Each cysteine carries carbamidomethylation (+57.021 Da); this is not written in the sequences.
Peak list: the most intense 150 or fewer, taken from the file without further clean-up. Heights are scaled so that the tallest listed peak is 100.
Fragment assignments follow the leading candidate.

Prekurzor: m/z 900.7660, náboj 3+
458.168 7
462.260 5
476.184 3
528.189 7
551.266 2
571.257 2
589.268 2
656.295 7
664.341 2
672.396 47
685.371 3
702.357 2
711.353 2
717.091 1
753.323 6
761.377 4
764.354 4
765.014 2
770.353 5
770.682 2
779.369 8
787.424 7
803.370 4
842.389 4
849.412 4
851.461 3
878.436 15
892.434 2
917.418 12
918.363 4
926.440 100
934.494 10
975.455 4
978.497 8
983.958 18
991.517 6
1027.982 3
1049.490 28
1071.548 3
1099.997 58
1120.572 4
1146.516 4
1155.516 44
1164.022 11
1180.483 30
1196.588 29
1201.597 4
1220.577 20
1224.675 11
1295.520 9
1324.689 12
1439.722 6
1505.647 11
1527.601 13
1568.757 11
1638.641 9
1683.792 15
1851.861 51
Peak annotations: 462.260 -> y4+; 672.396 -> y6+ +PL; 787.424 -> y7+ +D; 934.494 -> y8+ +F; 1196.588 -> y10+ +FD; 1324.689 -> y11+ +K; 1439.722 -> y12+ +D; 1568.757 -> y13+ +E; 1683.792 -> y14+ +D; 842.389 -> y14++; 1851.861 -> y16+ +PA; 926.440 -> y16++; 983.958 -> y17++ +D; 1049.490 -> y18++ +M; 1099.997 -> y19++ +T; 1164.022 -> y20++ +Q; 1220.577 -> y21++ +I; 849.412 -> b7+; 711.353 -> y12-H2O++; 975.455 -> y17-NH3++; 1155.516 -> y20-NH3++; 476.184 -> QTMD internal; 656.295 -> PADEDK internal
Candidates:
- LFIQTMDPADEDKFDFDPLDVTK, 0.99
Formula: C122H182N26O41S | Calculated monoisotopic mass: 2699.2677 Da | Precursor mass error: +3.2 ppm | Intensity explained: 70% | Backbone bonds with an ion: 15 of 22 | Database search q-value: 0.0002 | Observed mass: 2699.276 Da | Order not fixed by the main ion series: L1-F2, P8-A9, F14-D15, P18-L19, D20-K23

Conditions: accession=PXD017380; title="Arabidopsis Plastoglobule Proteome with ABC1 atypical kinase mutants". The sample was obtained from Arabidopsis thaliana. Experimental condition: strain: Col-0; time: 2.5 weeks growth; medium: soil, 16 hour photoperiod. The digest was prepared with trypsin. What were the spectra measured on? Q Exactive.